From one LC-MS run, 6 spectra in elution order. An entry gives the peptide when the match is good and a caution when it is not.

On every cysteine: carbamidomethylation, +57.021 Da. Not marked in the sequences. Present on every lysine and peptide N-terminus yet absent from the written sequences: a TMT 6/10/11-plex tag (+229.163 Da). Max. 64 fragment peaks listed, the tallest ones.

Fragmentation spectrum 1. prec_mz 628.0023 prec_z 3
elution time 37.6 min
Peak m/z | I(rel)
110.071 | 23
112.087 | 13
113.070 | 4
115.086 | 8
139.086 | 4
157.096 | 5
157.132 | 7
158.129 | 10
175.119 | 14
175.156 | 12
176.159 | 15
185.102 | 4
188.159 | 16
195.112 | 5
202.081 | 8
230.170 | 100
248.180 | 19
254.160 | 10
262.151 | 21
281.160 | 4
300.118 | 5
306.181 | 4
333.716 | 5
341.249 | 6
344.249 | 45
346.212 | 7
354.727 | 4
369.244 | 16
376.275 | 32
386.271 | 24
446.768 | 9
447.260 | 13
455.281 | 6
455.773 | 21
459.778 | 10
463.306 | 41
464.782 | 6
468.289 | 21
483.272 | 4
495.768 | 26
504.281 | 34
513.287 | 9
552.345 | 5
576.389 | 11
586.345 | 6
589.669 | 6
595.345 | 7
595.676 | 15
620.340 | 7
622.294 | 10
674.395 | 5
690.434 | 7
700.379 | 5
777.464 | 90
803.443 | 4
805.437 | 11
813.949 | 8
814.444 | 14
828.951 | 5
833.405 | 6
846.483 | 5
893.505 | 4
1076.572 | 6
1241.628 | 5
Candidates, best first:
* RPSRPS(+79.97)N(+0.98)SNISK, 70%
* RPS(+79.97)RPSNSNISK selected as M+1, 15%
Fragment matches (best match):
immonium R-NH3 112.087
intact tag 230.170
b4-H2O++ 354.727
y1+ 376.275
b1+ 386.271
b6-H3PO4++ 446.768
y2+ 463.306
b7-H3PO4++ 504.281
b3-H2O+ 552.345
y3+ 576.389
parent-H3PO4+++ 595.345
y4+ 690.434
y5+ 777.464

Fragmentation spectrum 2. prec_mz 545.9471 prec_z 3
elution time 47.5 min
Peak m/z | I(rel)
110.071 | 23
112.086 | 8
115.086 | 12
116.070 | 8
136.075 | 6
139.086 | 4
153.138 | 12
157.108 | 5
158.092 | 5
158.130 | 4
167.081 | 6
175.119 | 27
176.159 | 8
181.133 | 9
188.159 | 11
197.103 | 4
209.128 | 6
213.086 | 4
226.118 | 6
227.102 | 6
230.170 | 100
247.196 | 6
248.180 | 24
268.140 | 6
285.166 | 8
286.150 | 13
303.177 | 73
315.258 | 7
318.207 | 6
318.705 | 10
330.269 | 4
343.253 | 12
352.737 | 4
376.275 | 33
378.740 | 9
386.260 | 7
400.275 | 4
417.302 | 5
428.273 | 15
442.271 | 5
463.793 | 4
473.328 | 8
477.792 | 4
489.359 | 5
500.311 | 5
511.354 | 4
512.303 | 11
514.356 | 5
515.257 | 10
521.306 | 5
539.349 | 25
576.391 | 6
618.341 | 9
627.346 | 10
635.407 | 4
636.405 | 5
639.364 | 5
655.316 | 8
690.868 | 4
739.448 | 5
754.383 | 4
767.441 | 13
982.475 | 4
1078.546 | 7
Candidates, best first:
* IGRPMVAS(+79.97)PN(+0.98)QR, 90%
Precursor error: +1.7 ppm
Backbone bonds with an ion: 7 of 11
Residues the ladder does not order: R3-V6, P9-N10
Fragment matches:
immonium R-NH3 112.086
y1-H2O+ 157.108
y1-NH3+ 158.092
y1+ 175.119
intact tag 230.170
y2-H2O+ 285.166
y2-NH3+ 286.150
y2+ 303.177
a1+ 315.258
b4-NH3++ 318.705
b1+ 343.253
b2+ 400.275
b6++ 442.271
b7++ 477.792
b8-H3PO4++ 512.303
y4+ 515.257
b3-NH3+ 539.349
b10-H3PO4++ 618.341
b4-NH3+ 636.405
y6-H3PO4+ 655.316
y7-H3PO4+ 754.383
b5-NH3+ 767.441
y9-H3PO4+ 982.475

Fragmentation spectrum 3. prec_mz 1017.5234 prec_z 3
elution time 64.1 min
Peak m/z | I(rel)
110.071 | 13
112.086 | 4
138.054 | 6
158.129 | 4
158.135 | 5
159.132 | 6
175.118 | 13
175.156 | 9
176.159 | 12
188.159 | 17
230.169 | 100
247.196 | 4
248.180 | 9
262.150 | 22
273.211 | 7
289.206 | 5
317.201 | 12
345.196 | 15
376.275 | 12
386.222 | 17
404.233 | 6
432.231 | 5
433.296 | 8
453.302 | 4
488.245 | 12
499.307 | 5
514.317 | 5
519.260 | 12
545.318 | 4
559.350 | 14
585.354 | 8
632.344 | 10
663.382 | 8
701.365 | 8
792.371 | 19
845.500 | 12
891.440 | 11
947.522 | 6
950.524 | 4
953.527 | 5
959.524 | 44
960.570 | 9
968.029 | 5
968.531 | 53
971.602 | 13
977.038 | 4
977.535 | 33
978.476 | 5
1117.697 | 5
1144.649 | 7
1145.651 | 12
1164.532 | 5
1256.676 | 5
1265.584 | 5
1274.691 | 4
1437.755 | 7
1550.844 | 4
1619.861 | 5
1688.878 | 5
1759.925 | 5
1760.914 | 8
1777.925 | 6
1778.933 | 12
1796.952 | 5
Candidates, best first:
* DSSLCVSGETLAAGTSS(+79.97)PKTEGK selected as M+1, 75%
* DSSLCVSGETLAAGTS(+79.97)SPKTEGK selected as M+1, 15%
* DSSLCVSGETLAAGT(+79.97)SSPKTEGK selected as M+1, 10%
The site of the modification is ambiguous.
Fragment matches (best match):
intact tag 230.169
a1+ 317.201
b1+ 345.196
y1+ 376.275
a2+ 404.233
b2+ 432.231
y2+ 433.296
b3+ 519.260
y3-NH3+ 545.318
y6++ 559.350
b4+ 632.344
y4+ 663.382
b5+ 792.371
b6+ 891.440
b7+ 978.476
y6+ 1117.697
b9+ 1164.532
b10+ 1265.584

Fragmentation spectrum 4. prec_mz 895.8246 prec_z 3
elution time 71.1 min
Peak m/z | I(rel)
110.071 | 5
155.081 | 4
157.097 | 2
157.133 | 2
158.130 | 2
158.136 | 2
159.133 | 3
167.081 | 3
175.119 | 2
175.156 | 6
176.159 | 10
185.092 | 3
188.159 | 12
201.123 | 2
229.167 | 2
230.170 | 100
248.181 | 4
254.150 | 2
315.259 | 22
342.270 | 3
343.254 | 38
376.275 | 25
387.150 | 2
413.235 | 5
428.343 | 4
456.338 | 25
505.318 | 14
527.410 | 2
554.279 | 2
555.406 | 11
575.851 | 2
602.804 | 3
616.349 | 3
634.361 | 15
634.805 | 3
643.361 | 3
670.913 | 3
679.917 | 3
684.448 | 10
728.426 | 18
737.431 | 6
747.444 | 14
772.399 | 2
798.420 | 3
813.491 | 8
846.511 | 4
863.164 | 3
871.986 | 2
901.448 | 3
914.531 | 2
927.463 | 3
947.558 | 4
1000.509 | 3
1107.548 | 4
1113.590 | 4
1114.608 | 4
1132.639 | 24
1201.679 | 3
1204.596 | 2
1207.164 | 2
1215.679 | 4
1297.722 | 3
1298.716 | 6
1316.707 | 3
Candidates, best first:
* IIVEETKS(+79.97)N(+0.98)GQTVIEEK, 90%
Precursor error: +1.0 ppm
Backbone bonds with an ion: 13 of 16
Residues the ladder does not order: K7-N9, G10-Q11
Fragment matches:
TV internal 201.123
intact tag 230.170
a1+ 315.259
b1+ 343.254
y1+ 376.275
a2+ 428.343
b2+ 456.338
y2+ 505.318
a3+ 527.410
b3+ 555.406
y3-H2O+ 616.349
y3+ 634.361
b8-H3PO4++ 670.913
b4+ 684.448
b9-H3PO4++ 728.426
y4+ 747.444
b5+ 813.491
y5+ 846.511
parent-H3PO4+++ 863.164
b6+ 914.531
y6+ 947.558
y8+ 1132.639

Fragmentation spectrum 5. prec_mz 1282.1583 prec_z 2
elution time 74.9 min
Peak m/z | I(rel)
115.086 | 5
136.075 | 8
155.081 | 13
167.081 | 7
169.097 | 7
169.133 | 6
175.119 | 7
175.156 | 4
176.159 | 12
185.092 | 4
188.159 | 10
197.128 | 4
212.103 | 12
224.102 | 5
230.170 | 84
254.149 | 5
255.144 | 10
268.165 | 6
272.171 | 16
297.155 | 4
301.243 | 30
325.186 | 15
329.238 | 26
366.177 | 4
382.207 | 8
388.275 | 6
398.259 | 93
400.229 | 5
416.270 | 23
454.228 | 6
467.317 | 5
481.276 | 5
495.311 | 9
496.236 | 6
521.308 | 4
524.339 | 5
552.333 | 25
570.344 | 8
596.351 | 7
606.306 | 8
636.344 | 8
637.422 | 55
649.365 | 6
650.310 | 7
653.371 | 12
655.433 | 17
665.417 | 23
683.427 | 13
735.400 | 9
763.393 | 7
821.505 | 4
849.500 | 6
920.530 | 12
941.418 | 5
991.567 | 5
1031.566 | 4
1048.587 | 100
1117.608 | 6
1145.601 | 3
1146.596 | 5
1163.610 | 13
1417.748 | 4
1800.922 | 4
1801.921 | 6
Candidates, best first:
* VSPGLPS(+79.97)PNLEN(+0.98)GAPAVGPVQPR, 85%
Precursor error: -1.0 ppm
Backbone bonds with an ion: 13 of 22
Residues the ladder does not order: P3-G4, P6-E11, P15-V17, P19-V20
Fragment matches:
PG internal 155.081
SP-H2O internal 167.081
AP internal 169.097
PV-CO internal 169.133
y1+ 175.119
SP internal 185.092
PV internal 197.128
PN internal 212.103
intact tag 230.170
VGP internal 254.149
y2-NH3+ 255.144
PGL internal 268.165
y2+ 272.171
GAPA internal 297.155
a1+ 301.243
PNL internal 325.186
b1+ 329.238
GPVQ internal 382.207
a2+ 388.275
b2-H2O+ 398.259
y3+ 400.229
b2+ 416.270
PNLE internal 454.228
b3-H2O+ 495.311
PAVGPV internal 521.308
b4-H2O+ 552.333
b4+ 570.344
y5+ 596.351
y6-NH3+ 636.344
y6+ 653.371
a5+ 655.433
b5-H2O+ 665.417
b5+ 683.427
b7-H3PO4+ 849.500
y9+ 920.530
y10+ 991.567
y11-NH3+ 1031.566
y11+ 1048.587
y12-NH3+ 1146.596
y12+ 1163.610
b12-H3PO4+ 1417.748

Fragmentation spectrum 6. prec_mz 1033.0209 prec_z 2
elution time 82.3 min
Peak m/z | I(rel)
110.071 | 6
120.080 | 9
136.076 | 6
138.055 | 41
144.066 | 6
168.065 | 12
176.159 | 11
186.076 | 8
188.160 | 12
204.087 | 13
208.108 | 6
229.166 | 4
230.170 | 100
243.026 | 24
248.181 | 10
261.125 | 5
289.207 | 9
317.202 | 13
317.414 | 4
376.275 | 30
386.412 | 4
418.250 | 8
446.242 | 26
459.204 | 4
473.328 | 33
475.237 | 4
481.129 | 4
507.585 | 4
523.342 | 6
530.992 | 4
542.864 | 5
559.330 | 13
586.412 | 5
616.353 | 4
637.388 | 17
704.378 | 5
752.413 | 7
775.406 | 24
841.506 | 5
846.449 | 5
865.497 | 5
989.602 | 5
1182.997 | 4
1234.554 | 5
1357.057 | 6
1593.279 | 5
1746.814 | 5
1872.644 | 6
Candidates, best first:
* SELTDS(+79.97)ASVLDNFK selected as M+1, 65%
* SELTDSAS(+79.97)VLDNFK selected as M+1, 30%
The site of the modification is ambiguous.
Fragment matches (best match):
immonium F 120.080
intact tag 230.170
a1+ 289.207
b1+ 317.202
y1+ 376.275
a2+ 418.250
b2+ 446.242
y2+ 523.342
b3+ 559.330
y3+ 637.388
y11-H3PO4++ 704.378
y4+ 752.413
b5+ 775.406
y5+ 865.497

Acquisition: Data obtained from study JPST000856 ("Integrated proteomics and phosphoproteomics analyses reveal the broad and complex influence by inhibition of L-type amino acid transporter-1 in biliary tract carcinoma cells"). The sample under study is from Homo sapiens. Experimental condition: strain: KKU-100; material: biliary tract cancer cells; extract: IMAC phosphopeptide enrichment. Proteins were subjected to digestion with trypsin. Spectra were acquired on Q Exactive.